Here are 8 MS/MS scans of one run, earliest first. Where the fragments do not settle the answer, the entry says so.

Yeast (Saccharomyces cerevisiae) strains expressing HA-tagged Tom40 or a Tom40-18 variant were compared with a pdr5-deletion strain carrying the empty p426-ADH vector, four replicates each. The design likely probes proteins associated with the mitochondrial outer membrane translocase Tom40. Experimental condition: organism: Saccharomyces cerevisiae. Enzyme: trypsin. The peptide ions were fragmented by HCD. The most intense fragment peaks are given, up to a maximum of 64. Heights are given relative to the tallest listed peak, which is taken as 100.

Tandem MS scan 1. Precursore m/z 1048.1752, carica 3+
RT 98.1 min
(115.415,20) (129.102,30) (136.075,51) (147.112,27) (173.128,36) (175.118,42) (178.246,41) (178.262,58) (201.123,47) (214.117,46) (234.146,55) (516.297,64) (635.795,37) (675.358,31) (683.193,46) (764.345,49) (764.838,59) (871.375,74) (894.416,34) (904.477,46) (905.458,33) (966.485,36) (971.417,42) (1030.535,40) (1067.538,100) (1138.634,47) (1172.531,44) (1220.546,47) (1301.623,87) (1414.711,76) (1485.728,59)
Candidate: SLPPTHPDYYPTTQELSFYSVAQDAVSK as its M+1 isotope, 0.90
Annotated peaks:
(115.415,20)(?) (129.102,30)(y1-H2O) (136.075,51)(Y immonium) (147.112,27)(y1) (173.128,36)(a2) (175.118,42)(?) (178.246,41)(?) (178.262,58)(?) (201.123,47)(b2) (214.117,46)(?) (234.146,55)(y2) (516.297,64)(?) (635.795,37)(?) (675.358,31)(?) (683.193,46)(?) (764.345,49)(?) (764.838,59)(?) (871.375,74)(?) (894.416,34)(?) (904.477,46)(y9) (905.458,33)(?) (966.485,36)(?) (971.417,42)(?) (1030.535,40)(?) (1067.538,100)(y10) (1138.634,47)(?) (1172.531,44)(?) (1220.546,47)(?) (1301.623,87)(y12) (1414.711,76)(y13) (1485.728,59)(?)

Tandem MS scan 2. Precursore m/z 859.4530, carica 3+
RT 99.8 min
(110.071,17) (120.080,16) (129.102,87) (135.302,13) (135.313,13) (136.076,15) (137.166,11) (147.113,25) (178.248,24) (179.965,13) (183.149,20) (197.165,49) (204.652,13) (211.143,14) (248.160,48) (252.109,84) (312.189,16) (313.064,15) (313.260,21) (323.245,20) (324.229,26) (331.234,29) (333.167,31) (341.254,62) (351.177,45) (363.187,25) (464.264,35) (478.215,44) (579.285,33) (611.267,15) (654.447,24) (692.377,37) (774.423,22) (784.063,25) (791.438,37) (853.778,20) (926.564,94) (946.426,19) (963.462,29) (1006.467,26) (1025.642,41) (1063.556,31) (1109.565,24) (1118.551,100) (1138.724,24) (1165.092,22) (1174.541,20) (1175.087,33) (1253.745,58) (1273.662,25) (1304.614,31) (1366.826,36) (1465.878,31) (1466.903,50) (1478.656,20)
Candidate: KVLPTLSVLFC[+71.0371]GEIDHFKN[+0.9840]DTK, 0.90
Annotated peaks:
(110.071,17)(H immonium) (120.080,16)(F immonium) (129.102,87)(y1-H2O) (135.302,13)(?) (135.313,13)(?) (136.076,15)(?) (137.166,11)(?) (147.113,25)(y1) (178.248,24)(?) (179.965,13)(?) (183.149,20)(?) (197.165,49)(?) (204.652,13)(?) (211.143,14)(b2-NH3) (248.160,48)(y2) (252.109,84)(?) (312.189,16)(internal LPT) (313.064,15)(?) (313.260,21)(a3) (323.245,20)(b3-H2O) (324.229,26)(b3-NH3) (331.234,29)(?) (333.167,31)(?) (341.254,62)(b3) (351.177,45)(?) (363.187,25)(y3) (464.264,35)(?) (478.215,44)(y4) (579.285,33)(?) (611.267,15)(?) (654.447,24)(?) (692.377,37)(?) (774.423,22)(?) (784.063,25)(?) (791.438,37)(?) (853.778,20)(prec-NH3^3) (926.564,94)(?) (946.426,19)(?) (963.462,29)(?) (1006.467,26)(?) (1025.642,41)(?) (1063.556,31)(?) (1109.565,24)(?) (1118.551,100)(y9) (1138.724,24)(?) (1165.092,22)(b20^2) (1174.541,20)(?) (1175.087,33)(y20^2) (1253.745,58)(?) (1273.662,25)(?) (1304.614,31)(y11) (1366.826,36)(?) (1465.878,31)(?) (1466.903,50)(?) (1478.656,20)(y12)

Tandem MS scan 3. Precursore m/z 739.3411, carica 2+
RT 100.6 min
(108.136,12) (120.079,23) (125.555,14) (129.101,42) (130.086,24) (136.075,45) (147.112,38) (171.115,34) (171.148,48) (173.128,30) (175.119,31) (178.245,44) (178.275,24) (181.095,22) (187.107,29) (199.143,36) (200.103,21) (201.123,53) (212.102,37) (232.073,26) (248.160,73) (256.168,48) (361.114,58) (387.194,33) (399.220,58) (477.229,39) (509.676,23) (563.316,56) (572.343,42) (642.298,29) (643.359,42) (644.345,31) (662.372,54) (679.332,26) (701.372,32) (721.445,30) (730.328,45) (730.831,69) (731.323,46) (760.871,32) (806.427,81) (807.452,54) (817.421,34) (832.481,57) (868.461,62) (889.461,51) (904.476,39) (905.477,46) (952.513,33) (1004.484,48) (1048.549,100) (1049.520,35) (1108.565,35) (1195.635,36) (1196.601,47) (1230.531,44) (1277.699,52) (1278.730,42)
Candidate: C[+71.0371]GEIDHFKNDTK, 0.90
Annotated peaks:
(108.136,12)(?) (120.079,23)(F immonium) (125.555,14)(?) (129.101,42)(y1-H2O) (130.086,24)(y1-NH3) (136.075,45)(?) (147.112,38)(y1) (171.115,34)(?) (171.148,48)(?) (173.128,30)(?) (175.119,31)(?) (178.245,44)(?) (178.275,24)(?) (181.095,22)(?) (187.107,29)(?) (199.143,36)(?) (200.103,21)(?) (201.123,53)(?) (212.102,37)(?) (232.073,26)(b2) (248.160,73)(y2) (256.168,48)(?) (361.114,58)(b3) (387.194,33)(?) (399.220,58)(?) (477.229,39)(y4) (509.676,23)(?) (563.316,56)(?) (572.343,42)(?) (642.298,29)(?) (643.359,42)(?) (644.345,31)(?) (662.372,54)(?) (679.332,26)(?) (701.372,32)(?) (721.445,30)(?) (730.328,45)(prec-H2O^2) (730.831,69)(prec-NH3^2) (731.323,46)(?) (760.871,32)(?) (806.427,81)(?) (807.452,54)(?) (817.421,34)(?) (832.481,57)(?) (868.461,62)(?) (889.461,51)(y7) (904.476,39)(?) (905.477,46)(?) (952.513,33)(?) (1004.484,48)(y8) (1048.549,100)(?) (1049.520,35)(?) (1108.565,35)(?) (1195.635,36)(?) (1196.601,47)(?) (1230.531,44)(b10) (1277.699,52)(?) (1278.730,42)(?)

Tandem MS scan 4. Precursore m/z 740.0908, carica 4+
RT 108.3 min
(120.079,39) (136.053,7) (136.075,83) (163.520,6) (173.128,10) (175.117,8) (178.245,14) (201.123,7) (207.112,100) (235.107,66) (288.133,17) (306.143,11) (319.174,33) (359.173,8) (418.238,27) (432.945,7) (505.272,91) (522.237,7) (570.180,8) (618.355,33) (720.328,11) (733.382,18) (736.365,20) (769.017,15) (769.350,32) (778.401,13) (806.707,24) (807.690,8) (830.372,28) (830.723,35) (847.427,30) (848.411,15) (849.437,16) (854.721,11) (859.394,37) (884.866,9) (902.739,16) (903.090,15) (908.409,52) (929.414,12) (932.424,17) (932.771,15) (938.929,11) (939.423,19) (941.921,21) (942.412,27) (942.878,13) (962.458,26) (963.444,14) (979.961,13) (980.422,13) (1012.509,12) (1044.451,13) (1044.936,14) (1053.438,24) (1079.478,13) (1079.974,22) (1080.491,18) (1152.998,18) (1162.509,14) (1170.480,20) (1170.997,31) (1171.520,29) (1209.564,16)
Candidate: YAFSALFANDNLFAQGNIDNDLSVSGR with a calcium ion in place of two protons (+37.947 Da); the site is not settled, 0.40
Annotated peaks:
(120.079,39)(F immonium) (136.053,7)(?) (136.075,83)(Y immonium) (163.520,6)(?) (173.128,10)(internal LS-CO) (175.117,8)(y1) (178.245,14)(?) (201.123,7)(internal LS) (207.112,100)(a2) (235.107,66)(b2) (288.133,17)(internal AFS-H2O) (306.143,11)(internal AFS) (319.174,33)(y3) (359.173,8)(?) (418.238,27)(y4) (432.945,7)(?) (505.272,91)(y5) (522.237,7)(b5-H2O) (570.180,8)(?) (618.355,33)(y6) (720.328,11)(?) (733.382,18)(y7) (736.365,20)(?) (769.017,15)(?) (769.350,32)(?) (778.401,13)(?) (806.707,24)(?) (807.690,8)(?) (830.372,28)(?) (830.723,35)(?) (847.427,30)(y8) (848.411,15)(?) (849.437,16)(?) (854.721,11)(?) (859.394,37)(?) (884.866,9)(?) (902.739,16)(?) (903.090,15)(?) (908.409,52)(?) (929.414,12)(?) (932.424,17)(?) (932.771,15)(?) (938.929,11)(?) (939.423,19)(?) (941.921,21)(?) (942.412,27)(?) (942.878,13)(?) (962.458,26)(y9) (963.444,14)(?) (979.961,13)(?) (980.422,13)(?) (1012.509,12)(?) (1044.451,13)(?) (1044.936,14)(?) (1053.438,24)(?) (1079.478,13)(y20^2) (1079.974,22)(y20^2 M+1) (1080.491,18)(?) (1152.998,18)(y21^2) (1162.509,14)(?) (1170.480,20)(?) (1170.997,31)(?) (1171.520,29)(?) (1209.564,16)(y22^2)

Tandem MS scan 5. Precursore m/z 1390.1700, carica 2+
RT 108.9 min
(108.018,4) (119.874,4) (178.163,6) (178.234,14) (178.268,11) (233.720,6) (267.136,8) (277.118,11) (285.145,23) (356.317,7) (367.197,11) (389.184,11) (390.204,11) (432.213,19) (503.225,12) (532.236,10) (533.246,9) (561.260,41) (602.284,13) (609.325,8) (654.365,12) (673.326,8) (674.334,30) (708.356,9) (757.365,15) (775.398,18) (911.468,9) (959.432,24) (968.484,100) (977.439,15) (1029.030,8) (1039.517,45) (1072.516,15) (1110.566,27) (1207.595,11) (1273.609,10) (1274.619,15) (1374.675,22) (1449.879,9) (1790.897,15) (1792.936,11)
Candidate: (+42.01)-LEFELTDSLSDITYAAPYQNVGYK, 0.90
Annotated peaks:
(108.018,4)(?) (119.874,4)(?) (178.163,6)(?) (178.234,14)(?) (178.268,11)(?) (233.720,6)(?) (267.136,8)(b2-H2O) (277.118,11)(internal EF) (285.145,23)(b2) (356.317,7)(?) (367.197,11)(y3) (389.184,11)(internal PYQ) (390.204,11)(internal FEL) (432.213,19)(b3) (503.225,12)(internal PYQN) (532.236,10)(?) (533.246,9)(?) (561.260,41)(b4) (602.284,13)(?) (609.325,8)(?) (654.365,12)(?) (673.326,8)(?) (674.334,30)(b5) (708.356,9)(y6) (757.365,15)(b6-H2O) (775.398,18)(b6) (911.468,9)(?) (959.432,24)(b8-H2O) (968.484,100)(y8) (977.439,15)(b8) (1029.030,8)(?) (1039.517,45)(y9) (1072.516,15)(b9-H2O) (1110.566,27)(y10) (1207.595,11)(?) (1273.609,10)(y11) (1274.619,15)(y11 M+1) (1374.675,22)(y12) (1449.879,9)(?) (1790.897,15)(?) (1792.936,11)(?)

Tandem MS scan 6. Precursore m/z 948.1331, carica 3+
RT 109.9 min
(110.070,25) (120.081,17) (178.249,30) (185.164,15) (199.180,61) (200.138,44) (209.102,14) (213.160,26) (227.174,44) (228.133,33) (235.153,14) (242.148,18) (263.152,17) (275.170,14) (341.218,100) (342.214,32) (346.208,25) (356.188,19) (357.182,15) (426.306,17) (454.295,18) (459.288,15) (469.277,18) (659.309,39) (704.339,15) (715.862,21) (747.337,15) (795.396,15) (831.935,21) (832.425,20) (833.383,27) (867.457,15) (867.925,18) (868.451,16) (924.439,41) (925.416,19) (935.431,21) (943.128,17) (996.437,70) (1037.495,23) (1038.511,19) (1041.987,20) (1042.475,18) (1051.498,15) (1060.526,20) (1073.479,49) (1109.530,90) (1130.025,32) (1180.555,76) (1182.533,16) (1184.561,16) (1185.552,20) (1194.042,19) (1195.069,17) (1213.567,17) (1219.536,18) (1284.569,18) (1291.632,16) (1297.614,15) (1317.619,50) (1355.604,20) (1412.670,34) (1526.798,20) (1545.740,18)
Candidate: HLNMT(+27.99)VAELFLDIHAIYEEQQGSR, 0.45; else (+27.99)-HLNMTVAELFLDIHAIYEEQQGSR, 0.10
The site of the modification is ambiguous.
Annotated peaks for the first candidate:
(110.070,25)(H immonium) (120.081,17)(F immonium) (178.249,30)(?) (185.164,15)(?) (199.180,61)(?) (200.138,44)(?) (209.102,14)(?) (213.160,26)(?) (227.174,44)(?) (228.133,33)(?) (235.153,14)(?) (242.148,18)(?) (263.152,17)(?) (275.170,14)(?) (341.218,100)(?) (342.214,32)(?) (346.208,25)(?) (356.188,19)(?) (357.182,15)(?) (426.306,17)(?) (454.295,18)(?) (459.288,15)(?) (469.277,18)(?) (659.309,39)(y11^2) (704.339,15)(y6) (715.862,21)(y12^2) (747.337,15)(?) (795.396,15)(b7) (831.935,21)(b14^2) (832.425,20)(?) (833.383,27)(y7) (867.457,15)(b15^2) (867.925,18)(?) (868.451,16)(?) (924.439,41)(b8) (925.416,19)(?) (935.431,21)(?) (943.128,17)(?) (996.437,70)(y8) (1037.495,23)(b9) (1038.511,19)(?) (1041.987,20)(?) (1042.475,18)(?) (1051.498,15)(y18-NH3^2) (1060.526,20)(?) (1073.479,49)(?) (1109.530,90)(y9) (1130.025,32)(?) (1180.555,76)(y10) (1182.533,16)(?) (1184.561,16)(b10) (1185.552,20)(?) (1194.042,19)(?) (1195.069,17)(?) (1213.567,17)(?) (1219.536,18)(?) (1284.569,18)(?) (1291.632,16)(?) (1297.614,15)(?) (1317.619,50)(y11) (1355.604,20)(?) (1412.670,34)(b12) (1526.798,20)(?) (1545.740,18)(y13)

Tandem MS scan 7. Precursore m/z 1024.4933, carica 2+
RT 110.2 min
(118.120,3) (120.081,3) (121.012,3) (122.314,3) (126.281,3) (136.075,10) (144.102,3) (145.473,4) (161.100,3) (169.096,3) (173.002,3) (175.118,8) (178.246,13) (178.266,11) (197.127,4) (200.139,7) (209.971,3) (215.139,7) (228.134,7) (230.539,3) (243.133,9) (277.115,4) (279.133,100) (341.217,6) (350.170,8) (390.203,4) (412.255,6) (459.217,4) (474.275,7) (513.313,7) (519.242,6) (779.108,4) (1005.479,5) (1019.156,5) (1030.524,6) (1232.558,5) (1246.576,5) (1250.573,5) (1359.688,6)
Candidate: LEFELTDSLSDITYAAPY, 0.85
Annotated peaks:
(118.120,3)(?) (120.081,3)(F immonium) (121.012,3)(?) (122.314,3)(?) (126.281,3)(?) (136.075,10)(Y immonium) (144.102,3)(?) (145.473,4)(?) (161.100,3)(?) (169.096,3)(internal AP) (173.002,3)(?) (175.118,8)(?) (178.246,13)(?) (178.266,11)(?) (197.127,4)(?) (200.139,7)(?) (209.971,3)(?) (215.139,7)(a2) (228.134,7)(?) (230.539,3)(?) (243.133,9)(b2) (277.115,4)(internal EF) (279.133,100)(y2) (341.217,6)(?) (350.170,8)(y3) (390.203,4)(b3) (412.255,6)(?) (459.217,4)(?) (474.275,7)(?) (513.313,7)(?) (519.242,6)(b4) (779.108,4)(?) (1005.479,5)(?) (1019.156,5)(?) (1030.524,6)(?) (1232.558,5)(b11-H2O) (1246.576,5)(?) (1250.573,5)(b11) (1359.688,6)(?)

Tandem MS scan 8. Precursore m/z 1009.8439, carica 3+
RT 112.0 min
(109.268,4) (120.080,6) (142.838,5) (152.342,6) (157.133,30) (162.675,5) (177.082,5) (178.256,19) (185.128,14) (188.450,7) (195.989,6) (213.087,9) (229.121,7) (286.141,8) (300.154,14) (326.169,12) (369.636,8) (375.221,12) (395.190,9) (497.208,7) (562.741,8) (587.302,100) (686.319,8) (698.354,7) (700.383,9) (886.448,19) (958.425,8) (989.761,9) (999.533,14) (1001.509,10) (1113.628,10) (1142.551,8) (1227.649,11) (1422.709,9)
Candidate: AIDSSQTAGYHVDLTIQDLLDAIPDIS(+27.99)K, 0.40
Annotated peaks:
(109.268,4)(?) (120.080,6)(?) (142.838,5)(?) (152.342,6)(?) (157.133,30)(a2) (162.675,5)(?) (177.082,5)(?) (178.256,19)(?) (185.128,14)(b2) (188.450,7)(?) (195.989,6)(?) (213.087,9)(internal PD) (229.121,7)(?) (286.141,8)(?) (300.154,14)(b3) (326.169,12)(internal IPD) (369.636,8)(?) (375.221,12)(y3) (395.190,9)(?) (497.208,7)(?) (562.741,8)(?) (587.302,100)(y5) (686.319,8)(?) (698.354,7)(?) (700.383,9)(y6) (886.448,19)(y8) (958.425,8)(?) (989.761,9)(?) (999.533,14)(y9) (1001.509,10)(?) (1113.628,10)(?) (1142.551,8)(?) (1227.649,11)(y11) (1422.709,9)(?)